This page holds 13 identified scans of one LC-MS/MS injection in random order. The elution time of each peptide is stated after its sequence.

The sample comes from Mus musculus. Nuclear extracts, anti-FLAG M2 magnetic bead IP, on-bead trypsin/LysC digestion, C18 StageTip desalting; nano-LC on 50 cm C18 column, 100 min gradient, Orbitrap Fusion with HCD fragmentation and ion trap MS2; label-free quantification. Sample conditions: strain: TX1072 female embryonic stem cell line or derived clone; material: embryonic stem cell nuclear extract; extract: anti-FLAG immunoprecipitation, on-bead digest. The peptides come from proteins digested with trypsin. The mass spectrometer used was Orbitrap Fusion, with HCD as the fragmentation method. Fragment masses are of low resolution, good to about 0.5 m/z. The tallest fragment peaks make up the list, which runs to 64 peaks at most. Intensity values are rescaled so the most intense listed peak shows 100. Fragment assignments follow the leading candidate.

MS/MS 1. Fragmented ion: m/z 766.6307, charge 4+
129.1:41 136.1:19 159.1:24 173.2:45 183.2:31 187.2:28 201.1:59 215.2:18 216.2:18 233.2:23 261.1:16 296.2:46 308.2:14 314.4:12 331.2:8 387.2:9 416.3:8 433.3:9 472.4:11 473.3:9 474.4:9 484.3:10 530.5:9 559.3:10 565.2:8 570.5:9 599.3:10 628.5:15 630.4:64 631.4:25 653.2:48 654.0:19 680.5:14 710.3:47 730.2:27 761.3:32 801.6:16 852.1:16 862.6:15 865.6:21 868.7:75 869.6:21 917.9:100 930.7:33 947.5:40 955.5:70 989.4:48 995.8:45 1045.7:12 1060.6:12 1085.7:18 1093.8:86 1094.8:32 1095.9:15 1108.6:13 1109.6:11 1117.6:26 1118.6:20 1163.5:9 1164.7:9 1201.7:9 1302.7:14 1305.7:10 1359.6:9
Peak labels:
mz,ion
630.4,y(5)
761.3,y(6)
947.5,y(7)
1060.6,y(8)
1117.6,y(9)
559.3,y(9)++
1359.6,y(11)
680.5,y(11)++
852.1,y(14)++
1093.8,y(19)++
868.7,y(23)+++
917.9,y(24)+++
955.5,y(25)+++
201.1,b(2)
129.1,y(1)-H2O
387.2,y(3)-H2O
183.2,b(2)-H2O
296.2,b(3)-H2O
173.2,a(2)
159.1,immonium W
631.4,y(5) isotope
1118.6,y(9) isotope
Interpretation: VTLFSDSKPLGSEDIDNQGLWMPKEEK
Chance of being right: 99%
Other candidates: none in contention
Recorded at 68.1 min

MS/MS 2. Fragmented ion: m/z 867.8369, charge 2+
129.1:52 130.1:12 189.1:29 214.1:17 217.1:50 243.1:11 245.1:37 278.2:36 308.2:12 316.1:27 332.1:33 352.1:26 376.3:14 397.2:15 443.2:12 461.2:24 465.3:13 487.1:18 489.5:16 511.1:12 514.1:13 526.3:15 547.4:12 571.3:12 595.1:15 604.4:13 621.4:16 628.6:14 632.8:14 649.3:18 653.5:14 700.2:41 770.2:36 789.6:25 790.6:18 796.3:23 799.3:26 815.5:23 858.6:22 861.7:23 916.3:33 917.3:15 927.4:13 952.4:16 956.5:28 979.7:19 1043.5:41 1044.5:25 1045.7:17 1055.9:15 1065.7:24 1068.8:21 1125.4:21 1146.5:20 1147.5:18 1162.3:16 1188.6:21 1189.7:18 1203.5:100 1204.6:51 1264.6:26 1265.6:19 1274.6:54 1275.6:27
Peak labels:
mz,ion
397.2,y(3)
526.3,y(4)
770.2,y(6)
956.5,y(8)
1043.5,y(9)
1146.5,y(10)
1203.5,y(11)
1274.6,y(12)
217.1,b(2)
332.1,b(3)
461.2,b(4)
129.1,y(1)-H2O
443.2,b(4)-H2O
571.3,b(6)-H2O
189.1,a(2)
1044.5,y(9) isotope
1204.6,y(11) isotope
1275.6,y(12) isotope
Interpretation: SEDEAGCSSVDEESYK
Chance of being right: 99%
Other candidates: none in contention
Recorded at 19.8 min

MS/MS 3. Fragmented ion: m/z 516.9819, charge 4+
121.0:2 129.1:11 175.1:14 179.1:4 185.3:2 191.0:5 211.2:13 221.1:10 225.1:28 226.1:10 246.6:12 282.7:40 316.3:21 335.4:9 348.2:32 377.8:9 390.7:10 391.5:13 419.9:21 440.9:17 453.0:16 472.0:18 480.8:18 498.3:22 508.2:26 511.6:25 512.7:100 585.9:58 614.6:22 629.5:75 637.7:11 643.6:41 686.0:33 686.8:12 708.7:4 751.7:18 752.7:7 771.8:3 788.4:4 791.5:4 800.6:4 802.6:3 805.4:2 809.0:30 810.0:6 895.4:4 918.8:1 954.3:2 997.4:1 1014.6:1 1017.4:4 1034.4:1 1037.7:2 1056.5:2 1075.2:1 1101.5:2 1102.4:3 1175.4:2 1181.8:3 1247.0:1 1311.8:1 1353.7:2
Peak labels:
mz,ion
175.1,y(1)
316.3,y(5)++
585.9,y(9)++
629.5,y(10)++
419.9,y(10)+++
686.0,y(11)++
751.7,y(12)++
809.0,y(13)++
614.6,y(15)+++
643.6,y(16)+++
225.1,b(2)
282.7,b(5)++
348.2,b(6)++
895.4,b(8)
498.3,b(13)+++
1353.7,y(11)-NH3
708.7,b(12)-H2O++
512.7,precursor-H2O++++
Interpretation: HSSHDMLSHSWEGNRER
Chance of being right: 99%
Other candidates: none in contention
Recorded at 8.0 min

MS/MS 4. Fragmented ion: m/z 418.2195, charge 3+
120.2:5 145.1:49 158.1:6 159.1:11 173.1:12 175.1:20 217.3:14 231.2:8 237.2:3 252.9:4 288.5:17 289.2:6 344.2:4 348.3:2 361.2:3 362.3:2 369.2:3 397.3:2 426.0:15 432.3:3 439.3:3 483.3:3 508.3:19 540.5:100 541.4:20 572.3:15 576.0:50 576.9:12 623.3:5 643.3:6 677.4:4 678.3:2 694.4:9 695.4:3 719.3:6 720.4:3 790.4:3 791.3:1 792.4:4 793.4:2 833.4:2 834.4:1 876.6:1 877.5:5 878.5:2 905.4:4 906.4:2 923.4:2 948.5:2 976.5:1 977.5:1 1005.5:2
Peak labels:
mz,ion
175.1,y(1)
677.4,y(5)
792.4,y(6)
237.2,b(2)
231.2,b(4)++
576.0,b(5)
483.3,b(8)++
158.1,y(1)-NH3
288.5,b(5)++ or y(2)
120.2,immonium F
576.9,b(5) isotope
678.3,y(5) isotope
793.4,y(6) isotope
Interpretation: HVSHDFLEIR
Chance of being right: 98%
Other candidates: none in contention
Recorded at 21.2 min

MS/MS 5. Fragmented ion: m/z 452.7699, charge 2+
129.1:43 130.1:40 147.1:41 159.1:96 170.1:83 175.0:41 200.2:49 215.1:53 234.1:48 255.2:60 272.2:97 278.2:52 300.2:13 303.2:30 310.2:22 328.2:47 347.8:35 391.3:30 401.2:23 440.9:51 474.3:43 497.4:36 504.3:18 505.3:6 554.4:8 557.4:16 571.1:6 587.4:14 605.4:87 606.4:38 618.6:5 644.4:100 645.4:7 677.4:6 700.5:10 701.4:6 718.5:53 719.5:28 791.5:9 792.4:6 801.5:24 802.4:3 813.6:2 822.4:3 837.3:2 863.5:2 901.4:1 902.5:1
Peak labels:
mz,ion
147.1,y(1)
278.2,y(2)
391.3,y(3)
504.3,y(4)
605.4,y(5)
303.2,y(5)++
718.5,y(6)
300.2,b(2)
401.2,b(3)
129.1,y(1)-H2O
587.4,y(5)-H2O
700.5,y(6)-H2O
272.2,a(2)
505.3,y(4) isotope
606.4,y(5) isotope
719.5,y(6) isotope
Interpretation: WITLLMK
Chance of being right: 99%
Other candidates: none in contention
Recorded at 66.2 min

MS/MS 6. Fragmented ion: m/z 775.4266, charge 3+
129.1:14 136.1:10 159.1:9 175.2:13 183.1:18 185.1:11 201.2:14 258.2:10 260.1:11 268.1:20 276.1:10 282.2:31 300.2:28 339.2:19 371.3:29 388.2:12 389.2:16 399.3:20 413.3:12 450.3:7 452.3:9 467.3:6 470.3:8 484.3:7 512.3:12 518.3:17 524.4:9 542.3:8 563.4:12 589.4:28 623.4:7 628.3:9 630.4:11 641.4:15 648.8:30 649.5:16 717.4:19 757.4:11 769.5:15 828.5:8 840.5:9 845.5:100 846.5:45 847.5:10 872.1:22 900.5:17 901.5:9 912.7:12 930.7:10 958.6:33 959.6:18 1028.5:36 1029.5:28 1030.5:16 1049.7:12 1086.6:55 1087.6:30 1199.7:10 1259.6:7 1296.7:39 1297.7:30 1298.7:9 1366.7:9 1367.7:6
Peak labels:
mz,ion
175.2,y(1)
276.1,y(2)
389.2,y(3)
518.3,y(4)
589.4,y(5)
717.4,y(6)
845.5,y(8)
958.6,y(9)
1086.6,y(11)
1199.7,y(12)
1296.7,y(13)
300.2,b(3)
399.3,b(4)
512.3,b(5)
641.4,b(6)
900.5,b(8)
1028.5,b(9)
563.4,b(10)++
1366.7,b(13)
258.2,y(2)-H2O
757.4,y(7)-NH3
828.5,y(8)-NH3
282.2,b(3)-H2O
623.4,b(6)-H2O
159.1,a(2)
484.3,a(5)
371.3,y(3)-H2O or a(4)
648.8,y(13)++ or b(12)++
846.5,y(8) isotope
901.5,b(8) isotope
959.6,y(9) isotope
1087.6,y(11) isotope
1297.7,y(13) isotope
1367.7,b(13) isotope
Interpretation: VSLVLEQMQPLGALAGQAELTR
Chance of being right: 99%
Other candidates: none in contention
Recorded at 98.5 min

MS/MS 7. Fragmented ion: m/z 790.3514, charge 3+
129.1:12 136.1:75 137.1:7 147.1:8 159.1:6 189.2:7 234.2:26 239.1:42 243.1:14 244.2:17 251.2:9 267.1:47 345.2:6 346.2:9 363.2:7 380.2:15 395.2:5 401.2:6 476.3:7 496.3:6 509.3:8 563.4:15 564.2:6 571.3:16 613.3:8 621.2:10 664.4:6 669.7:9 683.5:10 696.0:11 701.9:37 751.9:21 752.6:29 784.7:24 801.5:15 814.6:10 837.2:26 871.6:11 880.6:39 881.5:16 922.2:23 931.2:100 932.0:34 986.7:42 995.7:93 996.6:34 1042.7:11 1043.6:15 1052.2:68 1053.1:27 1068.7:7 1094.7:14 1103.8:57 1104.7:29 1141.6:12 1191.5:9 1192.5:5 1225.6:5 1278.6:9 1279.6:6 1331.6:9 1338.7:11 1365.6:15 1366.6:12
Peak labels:
mz,ion
147.1,y(1)
234.2,y(2)
363.2,y(3)
476.3,y(4)
563.4,y(5)
801.5,y(7)
401.2,y(7)++
1191.5,y(11)
1278.6,y(12)
1365.6,y(13)
683.5,y(13)++
751.9,y(14)++
837.2,y(16)++
880.6,y(17)++
931.2,y(18)++
621.2,y(18)+++
995.7,y(19)++
664.4,y(19)+++
1052.2,y(20)++
701.9,y(20)+++
1103.8,y(21)++
267.1,b(2)
380.2,b(3)
509.3,b(4)
669.7,b(19)+++
1068.7,b(20)++
129.1,y(1)-H2O
345.2,y(3)-H2O
346.2,y(3)-NH3
871.6,y(17)-H2O++
922.2,y(18)-H2O++
1094.7,y(21)-H2O++
239.1,a(2)
136.1,immonium Y
564.2,y(5) isotope
1192.5,y(11) isotope
1279.6,y(12) isotope
1366.6,y(13) isotope
Interpretation: YCIETSGIHSSGSMDTHSLESK
Chance of being right: 99%
Other candidates: none in contention
Recorded at 29.0 min

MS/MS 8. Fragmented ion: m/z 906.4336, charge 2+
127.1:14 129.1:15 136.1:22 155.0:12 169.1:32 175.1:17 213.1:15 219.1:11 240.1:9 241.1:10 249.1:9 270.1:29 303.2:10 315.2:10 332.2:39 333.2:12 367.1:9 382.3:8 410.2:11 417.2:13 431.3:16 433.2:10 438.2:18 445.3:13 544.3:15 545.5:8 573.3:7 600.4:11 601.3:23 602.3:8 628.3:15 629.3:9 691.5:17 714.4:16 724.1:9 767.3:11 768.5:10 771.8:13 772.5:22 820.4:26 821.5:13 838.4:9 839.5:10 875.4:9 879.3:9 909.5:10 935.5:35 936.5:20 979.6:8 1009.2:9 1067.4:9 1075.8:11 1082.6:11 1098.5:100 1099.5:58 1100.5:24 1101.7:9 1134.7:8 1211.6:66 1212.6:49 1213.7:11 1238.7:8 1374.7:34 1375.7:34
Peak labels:
mz,ion
175.1,y(1)
303.2,y(2)
431.3,y(3)
544.3,y(4)
691.5,y(5)
820.4,y(6)
935.5,y(7)
1098.5,y(8)
1211.6,y(9)
1374.7,y(10)
155.0,b(2)
270.1,b(3)
367.1,b(4)
438.2,b(5)
601.3,b(6)
714.4,b(7)
127.1,a(2)
410.2,a(5)
573.3,a(6)
136.1,immonium Y
602.3,b(6) isotope
821.5,y(6) isotope
936.5,y(7) isotope
1099.5,y(8) isotope
1212.6,y(9) isotope
1375.7,y(10) isotope
Interpretation: GPDPAYIYDEFLQQR
Chance of being right: 99%
Other candidates: none in contention
Recorded at 86.3 min

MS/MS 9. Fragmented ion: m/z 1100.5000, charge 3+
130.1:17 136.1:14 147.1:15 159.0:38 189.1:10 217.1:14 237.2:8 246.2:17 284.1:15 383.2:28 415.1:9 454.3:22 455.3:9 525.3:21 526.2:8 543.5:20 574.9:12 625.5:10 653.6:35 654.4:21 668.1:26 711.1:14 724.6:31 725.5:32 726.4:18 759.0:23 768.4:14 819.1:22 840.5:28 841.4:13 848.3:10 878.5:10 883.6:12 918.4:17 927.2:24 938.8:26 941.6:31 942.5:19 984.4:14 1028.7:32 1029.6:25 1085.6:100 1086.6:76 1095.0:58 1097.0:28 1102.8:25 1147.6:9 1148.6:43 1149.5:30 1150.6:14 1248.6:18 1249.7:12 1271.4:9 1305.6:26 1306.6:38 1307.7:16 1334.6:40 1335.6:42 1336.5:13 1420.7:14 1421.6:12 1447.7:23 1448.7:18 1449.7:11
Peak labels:
mz,ion
147.1,y(1)
246.2,y(2)
383.2,y(3)
454.3,y(4)
525.3,y(5)
725.5,y(7)
840.5,y(8)
941.6,y(9)
1028.7,y(10)
1085.6,y(11)
543.5,y(11)++
1248.6,y(12)
1305.6,y(13)
653.6,y(13)++
1420.7,y(14)
711.1,y(14)++
819.1,y(16)++
883.6,y(17)++
927.2,y(18)++
189.1,b(2)
1148.6,b(10)
574.9,b(10)++
1334.6,b(11)
1447.7,b(12)
724.6,b(12)++
130.1,y(1)-NH3
284.1,b(3)-H2O
1306.6,a(11)
136.1,immonium Y
159.0,immonium W
455.3,y(4) isotope
526.2,y(5) isotope
726.4,y(7) isotope
841.4,y(8) isotope
942.5,y(9) isotope
1029.6,y(10) isotope
1086.6,y(11) isotope
1149.5,b(10) isotope
1249.7,y(12) isotope
1421.6,y(14) isotope
1448.7,b(12) isotope
Interpretation: TSITDSREEEWLSESEDGYGSTDSLAAHVK
Chance of being right: 99%
Other candidates: none in contention
Recorded at 57.3 min

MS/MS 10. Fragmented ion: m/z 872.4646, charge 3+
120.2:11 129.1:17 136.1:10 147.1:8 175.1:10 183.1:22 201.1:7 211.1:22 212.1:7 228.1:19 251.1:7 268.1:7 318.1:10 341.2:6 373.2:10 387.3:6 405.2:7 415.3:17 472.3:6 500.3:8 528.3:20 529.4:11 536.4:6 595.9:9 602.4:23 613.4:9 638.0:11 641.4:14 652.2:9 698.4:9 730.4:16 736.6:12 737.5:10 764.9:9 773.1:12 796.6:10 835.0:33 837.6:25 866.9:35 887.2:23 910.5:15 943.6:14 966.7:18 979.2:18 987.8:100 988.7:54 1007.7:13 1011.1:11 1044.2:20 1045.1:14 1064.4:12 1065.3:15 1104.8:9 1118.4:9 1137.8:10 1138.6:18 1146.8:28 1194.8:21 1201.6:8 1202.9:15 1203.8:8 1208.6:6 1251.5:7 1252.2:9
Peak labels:
mz,ion
175.1,y(1)
373.2,y(3)
602.4,y(6)
730.4,y(7)
536.4,y(10)++
1194.8,y(20)++
1251.5,y(21)++
835.0,y(21)+++
228.1,b(2)
341.2,b(3)
773.1,b(12)++
837.6,b(13)++
887.2,b(14)++
943.6,b(15)++
1007.7,b(16)++
528.3,y(5)-NH3
211.1,b(2)-NH3
1064.4,y(18)++ or b(18)++
866.9,precursor-H2O+++
120.2,immonium F
Interpretation: INLFMQFRDHLEEVLKGGDVVR
Chance of being right: 99%
Other candidates: none in contention
Recorded at 90.3 min

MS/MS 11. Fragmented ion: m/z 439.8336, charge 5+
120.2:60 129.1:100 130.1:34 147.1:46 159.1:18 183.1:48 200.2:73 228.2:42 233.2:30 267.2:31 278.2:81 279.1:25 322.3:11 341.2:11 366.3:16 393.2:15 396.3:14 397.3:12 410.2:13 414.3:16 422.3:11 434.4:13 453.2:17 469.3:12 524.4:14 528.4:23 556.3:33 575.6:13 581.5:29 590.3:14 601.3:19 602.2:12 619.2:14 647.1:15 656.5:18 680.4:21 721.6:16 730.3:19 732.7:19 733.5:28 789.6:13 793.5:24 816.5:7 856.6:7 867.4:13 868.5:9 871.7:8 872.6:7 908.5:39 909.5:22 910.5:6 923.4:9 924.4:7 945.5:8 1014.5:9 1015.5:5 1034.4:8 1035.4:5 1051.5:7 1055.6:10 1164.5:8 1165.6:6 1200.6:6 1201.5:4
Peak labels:
mz,ion
147.1,y(1)
278.2,y(2)
393.2,y(3)
322.3,y(5)++
730.3,y(6)
1014.5,y(8)
1200.6,y(9)
601.3,y(9)++
721.6,y(11)++
871.7,y(14)++
581.5,y(14)+++
619.2,y(15)+++
228.2,b(2)
341.2,b(3)
733.5,b(12)++
129.1,y(1)-H2O
200.2,a(2)
434.4,b(8)++ or y(7)++
867.4,y(7) or b(8)
120.2,immonium F
159.1,immonium W
1015.5,y(8) isotope
1201.5,y(9) isotope
Interpretation: LNLIGDKLQWFHSHLDMK
Chance of being right: 99%
Other candidates: none in contention
Recorded at 63.4 min

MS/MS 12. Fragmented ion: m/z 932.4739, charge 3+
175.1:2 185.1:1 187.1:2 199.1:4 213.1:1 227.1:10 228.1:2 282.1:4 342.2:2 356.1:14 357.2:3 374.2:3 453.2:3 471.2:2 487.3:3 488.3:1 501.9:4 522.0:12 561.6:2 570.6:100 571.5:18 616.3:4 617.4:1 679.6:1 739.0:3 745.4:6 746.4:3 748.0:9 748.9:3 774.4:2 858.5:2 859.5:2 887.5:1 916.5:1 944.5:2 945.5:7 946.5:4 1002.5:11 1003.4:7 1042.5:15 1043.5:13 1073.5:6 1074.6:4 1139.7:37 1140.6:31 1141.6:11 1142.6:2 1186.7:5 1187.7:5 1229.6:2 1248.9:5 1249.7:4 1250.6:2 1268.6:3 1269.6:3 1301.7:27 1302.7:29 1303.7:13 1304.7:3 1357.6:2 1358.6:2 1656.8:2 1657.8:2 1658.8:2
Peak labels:
mz,ion
175.1,y(1)
374.2,y(3)
487.3,y(4)
616.3,y(5)
745.4,y(6)
858.5,y(7)
945.5,y(8)
1042.5,y(9)
522.0,y(9)++
1139.7,y(10)
570.6,y(10)++
1268.6,y(11)
748.0,y(13)++
1248.9,y(21)++
187.1,b(2)
199.1,b(4)++
944.5,b(8)
1073.5,b(9)
1186.7,b(10)
1301.7,b(11)
1656.8,b(14)
356.1,y(3)-H2O
739.0,y(13)-H2O++
282.1,b(3)-H2O
357.2,y(3)-H2O isotope
488.3,y(4) isotope
617.4,y(5) isotope
746.4,y(6) isotope
946.5,y(8) isotope
1074.6,b(9) isotope
1140.6,y(10) isotope
1269.6,y(11) isotope
Interpretation: VSIPERYVELDPEEPPSLEELQAR
Chance of being right: 99%
Other candidates: none in contention
Recorded at 77.4 min

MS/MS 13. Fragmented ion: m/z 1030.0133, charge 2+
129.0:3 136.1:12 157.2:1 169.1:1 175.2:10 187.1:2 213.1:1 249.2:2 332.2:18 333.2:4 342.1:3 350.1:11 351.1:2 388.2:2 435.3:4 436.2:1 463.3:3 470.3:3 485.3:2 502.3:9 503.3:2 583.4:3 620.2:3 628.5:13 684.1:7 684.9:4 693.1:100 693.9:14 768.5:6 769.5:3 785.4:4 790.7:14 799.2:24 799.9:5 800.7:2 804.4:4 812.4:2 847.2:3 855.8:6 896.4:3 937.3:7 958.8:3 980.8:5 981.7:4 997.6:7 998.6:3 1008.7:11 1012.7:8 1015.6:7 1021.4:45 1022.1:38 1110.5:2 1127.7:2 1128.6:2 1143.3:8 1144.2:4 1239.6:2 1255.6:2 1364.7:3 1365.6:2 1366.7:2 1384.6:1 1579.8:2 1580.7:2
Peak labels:
mz,ion
175.2,y(1)
388.2,y(3)
502.3,y(4)
785.4,y(7)
628.5,y(11)++
693.1,y(12)++
799.2,y(14)++
937.3,y(16)++
980.8,y(17)++
187.1,b(2)
350.1,b(3)
463.3,b(4)
804.4,b(7)
157.2,y(1)-H2O
768.5,y(7)-NH3
896.4,y(8)-NH3
997.6,y(9)-NH3
1110.5,y(10)-NH3
169.1,b(2)-H2O
332.2,b(3)-H2O
1128.6,b(10)-H2O
435.3,a(4)
1021.4,precursor-H2O++
136.1,immonium Y
351.1,b(3) isotope
503.3,y(4) isotope
769.5,y(7)-NH3 isotope
998.6,y(9)-NH3 isotope
Interpretation: VSYIPDEQITQGPENGRR
Chance of being right: 99%
Other candidates: none in contention
Recorded at 34.5 min